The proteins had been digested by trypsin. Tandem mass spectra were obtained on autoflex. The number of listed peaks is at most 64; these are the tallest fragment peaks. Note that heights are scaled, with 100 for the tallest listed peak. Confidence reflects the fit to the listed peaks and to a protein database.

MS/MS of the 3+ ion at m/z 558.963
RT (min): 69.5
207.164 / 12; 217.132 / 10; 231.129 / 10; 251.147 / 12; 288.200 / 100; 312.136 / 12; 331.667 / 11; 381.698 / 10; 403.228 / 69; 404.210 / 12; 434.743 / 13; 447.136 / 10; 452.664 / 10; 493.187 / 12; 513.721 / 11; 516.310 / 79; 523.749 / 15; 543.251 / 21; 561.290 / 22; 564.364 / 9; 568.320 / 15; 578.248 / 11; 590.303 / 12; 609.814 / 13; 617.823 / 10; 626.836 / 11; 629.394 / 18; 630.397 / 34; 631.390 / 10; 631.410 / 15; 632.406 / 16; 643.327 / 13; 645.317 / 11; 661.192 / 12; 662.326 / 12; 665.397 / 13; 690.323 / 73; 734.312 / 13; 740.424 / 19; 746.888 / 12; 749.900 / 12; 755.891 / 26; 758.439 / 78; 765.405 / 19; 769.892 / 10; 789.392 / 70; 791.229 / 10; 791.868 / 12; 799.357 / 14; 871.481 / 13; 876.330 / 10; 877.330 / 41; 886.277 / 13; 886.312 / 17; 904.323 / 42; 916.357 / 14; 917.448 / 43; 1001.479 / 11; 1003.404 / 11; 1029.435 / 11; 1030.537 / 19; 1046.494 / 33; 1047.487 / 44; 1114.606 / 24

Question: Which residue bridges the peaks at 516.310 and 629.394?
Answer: Observed 113.084, residue mass 113.084, matched to leucine or isoleucine (L/I).

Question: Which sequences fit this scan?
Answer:
- FYIHEVQELIDIR 99%

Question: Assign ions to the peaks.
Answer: 288.20: y2, 516.31: y4, 758.44: y6, 690.32: b5, 789.39: b6, 403.23: y3, 917.45: b7, 1046.49: b8, 755.89: y12-NH3++, 1114.61: y9, 543.25: internal YIHE, 740.42: y6-H2O, 629.39: y5, 523.75: b8++, 434.74: y7-H2O++, 251.15: internal IH, 662.33: a5, 617.82: y10-NH3++

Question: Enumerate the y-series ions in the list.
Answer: y2, y3, y4, y5, y6 and y9.

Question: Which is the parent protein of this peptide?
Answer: Probable E3 ubiquitin-protein ligase HERC4 (HERC4, Q5GLZ8), residues 616 to 628.

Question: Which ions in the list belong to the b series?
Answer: b5, b6, b7 and b8.

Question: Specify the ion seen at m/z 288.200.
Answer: The signal at m/z 288.200 corresponds to y2, namely the last 2 residues (IR), charge 1+.